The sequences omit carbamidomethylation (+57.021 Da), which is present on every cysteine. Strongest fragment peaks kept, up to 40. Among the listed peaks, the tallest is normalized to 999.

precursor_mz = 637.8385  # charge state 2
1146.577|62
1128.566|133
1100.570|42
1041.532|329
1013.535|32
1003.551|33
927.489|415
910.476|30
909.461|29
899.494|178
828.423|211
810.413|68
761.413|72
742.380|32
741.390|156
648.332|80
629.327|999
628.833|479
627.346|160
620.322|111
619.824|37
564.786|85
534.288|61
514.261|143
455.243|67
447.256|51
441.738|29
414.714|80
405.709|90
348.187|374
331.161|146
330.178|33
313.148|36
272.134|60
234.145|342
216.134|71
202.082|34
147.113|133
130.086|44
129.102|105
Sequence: RDLEINSVNSK
Conf.: very strong, 99%
Runners-up: none in contention
Modified residues: none; Chemical formula: C52H91N17O20; Monoisotopic mass: 1273.6626 Da; Mass error: -0.1 ppm; Intensity explained: 94%; Observed mass: 1273.662 Da; Stretches of unproven order: R1-D2, L3-E4
Fragment matches: 129.102 y1-H2O+; 130.086 y1-NH3+; 147.113 y1+; 202.082 int. NS; 216.134 y2-H2O+; 234.145 y2+; 272.134 b2+; 330.178 y3-H2O+; 331.161 y3-NH3+; 348.187 y3+; 405.709 b7-H2O++; 414.714 b7++; 447.256 y4+; 455.243 b8-H2O++; 514.261 b4+; 534.288 y5+; 564.786 b10++; 627.346 b5+; 628.833 p-H2O++; 629.327 p-NH3++; 648.332 y6+; 741.390 b6+; 761.413 y7+; 810.413 b7-H2O+; 828.423 b7+; 899.494 a8+; 927.489 b8+; 1003.551 y9+; 1013.535 a9+; 1041.532 b9+; 1100.570 a10+; 1128.566 b10+

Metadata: Experimental condition: run type: standard. Fragmented by HCD. Sample: chemically synthesised peptides.